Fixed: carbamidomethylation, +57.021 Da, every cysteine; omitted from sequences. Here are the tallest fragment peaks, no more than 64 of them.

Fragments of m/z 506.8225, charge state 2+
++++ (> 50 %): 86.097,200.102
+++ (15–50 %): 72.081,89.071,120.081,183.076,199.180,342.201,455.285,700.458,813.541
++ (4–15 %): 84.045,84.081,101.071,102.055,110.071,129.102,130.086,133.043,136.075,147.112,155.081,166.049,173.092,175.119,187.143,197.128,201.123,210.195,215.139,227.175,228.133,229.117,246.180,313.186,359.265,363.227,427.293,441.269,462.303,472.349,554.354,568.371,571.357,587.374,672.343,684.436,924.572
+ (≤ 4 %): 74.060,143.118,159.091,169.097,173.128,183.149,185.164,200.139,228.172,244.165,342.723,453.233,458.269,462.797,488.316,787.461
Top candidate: AQLIDLIVK (firm)
Chemical formula: C47H85N11O13 | Monoisotopic mass: 1011.6328 Da | Cleavages seen: 7 of 8 | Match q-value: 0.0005 | Protein match: Splicing factor Cactin (TGGT1_244380, S7VMZ6) | Taxon: Toxoplasma gondii | Precursor neutral mass: 1011.630 Da
Peak labels: immonium V (72.081), immonium Q-NH3 (84.045), immonium K-NH3 (84.081), immonium L/I (86.097), immonium Q (101.071), y1-H2O (129.102), y1-NH3 (130.086), y1 (147.112), b2-NH3 (183.076), int. LI-CO (199.180), b2 (200.102), int. ID-CO (201.123), int. LI (227.175), int. ID (229.117), y2 (246.180), b3 (313.186), int. LID (342.201), y3 (359.265), int. DLIV (441.269), int. LIDL (455.285), y8-H2O++ (462.303), y4 (472.349), y5 (587.374), y6 (700.458), y7 (813.541), y8-NH3 (924.572)

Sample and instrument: The sample comes from Toxoplasma gondii GT1. Experimental condition: material: tachyzoites. Protease: trypsin. Instrument used: Q Exactive.